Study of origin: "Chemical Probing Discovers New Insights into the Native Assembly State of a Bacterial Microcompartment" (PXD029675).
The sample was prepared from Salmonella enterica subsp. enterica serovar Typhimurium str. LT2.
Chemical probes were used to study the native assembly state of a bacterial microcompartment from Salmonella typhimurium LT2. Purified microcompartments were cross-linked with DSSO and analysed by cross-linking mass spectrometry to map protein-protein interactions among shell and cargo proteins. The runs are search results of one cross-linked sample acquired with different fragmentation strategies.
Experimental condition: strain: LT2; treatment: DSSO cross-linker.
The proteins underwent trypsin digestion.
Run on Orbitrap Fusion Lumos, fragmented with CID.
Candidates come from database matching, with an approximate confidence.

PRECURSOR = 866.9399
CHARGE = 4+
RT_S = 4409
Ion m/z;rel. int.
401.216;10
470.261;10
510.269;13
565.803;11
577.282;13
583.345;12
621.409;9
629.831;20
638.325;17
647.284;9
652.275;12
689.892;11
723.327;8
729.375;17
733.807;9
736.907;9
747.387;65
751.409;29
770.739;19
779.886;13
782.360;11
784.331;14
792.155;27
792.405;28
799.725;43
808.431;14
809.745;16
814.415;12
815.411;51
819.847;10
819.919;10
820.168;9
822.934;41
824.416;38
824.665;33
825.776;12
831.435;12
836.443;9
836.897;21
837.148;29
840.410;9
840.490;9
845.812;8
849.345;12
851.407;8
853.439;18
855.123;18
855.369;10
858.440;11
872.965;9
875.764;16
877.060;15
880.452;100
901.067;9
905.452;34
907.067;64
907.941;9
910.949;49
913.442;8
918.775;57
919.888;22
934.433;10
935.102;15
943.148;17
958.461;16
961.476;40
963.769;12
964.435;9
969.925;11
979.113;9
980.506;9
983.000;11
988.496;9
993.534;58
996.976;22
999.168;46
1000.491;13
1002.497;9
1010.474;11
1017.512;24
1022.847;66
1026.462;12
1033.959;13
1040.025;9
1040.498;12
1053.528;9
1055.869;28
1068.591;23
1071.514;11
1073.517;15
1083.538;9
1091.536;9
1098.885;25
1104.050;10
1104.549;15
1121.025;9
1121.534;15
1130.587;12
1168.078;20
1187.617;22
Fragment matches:
510.269 → y4
638.325 → y5 +Q
751.409 → y6 +L
880.452 → y7 +E
993.534 → y8 +I
1130.587 → y9 +H
565.803 → y9^2
1187.617 → y10 +G
629.831 → y11^2 +A
779.886 → y14^2 +GNE
910.949 → y16^2 +VY
996.976 → y18^2 +GD
1121.025 → y20^2 +TF
799.725 → y21^3 +R
875.764 → y23^3 +LD
918.775 → y24^3 +E
961.476 → y25^3 +K
999.168 → y26^3 +L
1022.847 → y27^3 +A
1055.869 → y28^3 +V
792.155 → y28^4
1098.885 → y29^3 +E
824.416 → y29^4
470.261 → b5
583.345 → b6 +L
840.490 → b8 +KE
1068.591 → b10 +LD
736.907 → b13^2 +RTF
822.934 → b15^2 +GD
1104.050 → b20^2
1168.078 → b22^2 +AG
905.452 → b25^3 +HIE
943.148 → b26^3 +L
814.415 → b15-NH3^2
792.405 → y28^4 13C
824.665 → y29^4 13C
1104.549 → b20^2 13C
1121.534 → y20^2 13C
ID: GIEVALKELDRTFGDVYGNEAGHIELQYTAR, 0.99
Modifications: none; Calculated monoisotopic mass: 3463.7372 Da; Precursor mass error: -1.9 ppm; Matched intensity: 54%; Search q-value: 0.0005